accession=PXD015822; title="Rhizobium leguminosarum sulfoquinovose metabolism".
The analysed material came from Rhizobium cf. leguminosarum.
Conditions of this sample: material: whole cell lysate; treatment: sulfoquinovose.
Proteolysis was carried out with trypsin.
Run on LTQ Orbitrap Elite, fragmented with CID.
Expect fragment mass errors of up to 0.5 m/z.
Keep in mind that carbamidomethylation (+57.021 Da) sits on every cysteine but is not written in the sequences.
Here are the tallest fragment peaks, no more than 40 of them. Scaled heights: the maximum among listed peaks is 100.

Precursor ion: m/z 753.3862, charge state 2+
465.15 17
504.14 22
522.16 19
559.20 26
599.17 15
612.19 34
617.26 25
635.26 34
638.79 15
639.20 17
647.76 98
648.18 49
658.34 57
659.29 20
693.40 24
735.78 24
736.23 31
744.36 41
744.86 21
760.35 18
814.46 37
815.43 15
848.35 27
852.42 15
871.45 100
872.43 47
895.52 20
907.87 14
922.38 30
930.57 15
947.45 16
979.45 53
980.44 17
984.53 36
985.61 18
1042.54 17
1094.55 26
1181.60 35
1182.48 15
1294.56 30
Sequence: SDFTAIGGVVNQAAR
Confidence: fairly high, 90%
Molecular formula: C64H104N20O22; Calculated mass: 1504.7634 Da; Error: -3.7 ppm; Precursor neutral mass: 1504.758 Da
Fragment assignments: [(871.45, "y9"), (658.34, "y6"), (872.43, "y9+i"), (744.36, "prec-H2O²⁺"), (814.46, "y8"), (984.53, "y10"), (635.26, "b6"), (848.35, "b9"), (559.20, "y5"), (617.26, "b6-H2O"), (504.14, "b5-H2O"), (659.29, "y6+i"), (522.16, "b5"), (985.61, "y10+i"), (947.45, "b10"), (815.43, "y8+i")]